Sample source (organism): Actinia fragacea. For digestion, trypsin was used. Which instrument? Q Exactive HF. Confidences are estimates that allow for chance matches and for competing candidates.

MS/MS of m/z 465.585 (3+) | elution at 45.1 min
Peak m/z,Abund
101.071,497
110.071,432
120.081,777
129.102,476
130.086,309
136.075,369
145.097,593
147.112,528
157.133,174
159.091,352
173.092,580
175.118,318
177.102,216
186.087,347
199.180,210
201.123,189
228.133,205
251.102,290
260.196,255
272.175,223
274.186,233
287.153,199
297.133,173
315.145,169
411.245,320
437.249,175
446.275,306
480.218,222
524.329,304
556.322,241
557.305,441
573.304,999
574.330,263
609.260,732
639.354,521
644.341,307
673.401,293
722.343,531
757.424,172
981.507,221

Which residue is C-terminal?
The residue is lysine (K).

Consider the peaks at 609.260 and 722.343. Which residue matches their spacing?
That is a gap of 113.083, so it matches leucine or isoleucine (L/I) (residue mass 113.084).

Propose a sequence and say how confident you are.
1) VNHEELVQWIK - 99%

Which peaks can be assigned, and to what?
609.260: b(5), 722.343: b(6), 147.112: y(1), 101.071: imm. Q, 129.102: y(1)-H2O, 557.305: y(4)-NH3, 110.071: imm. H, 159.091: imm. W, 130.086: y(1)-NH3, 446.275: y(3), 673.401: y(5), 574.330: y(4), 260.196: y(2), 556.322: y(4)-H2O, 480.218: b(4)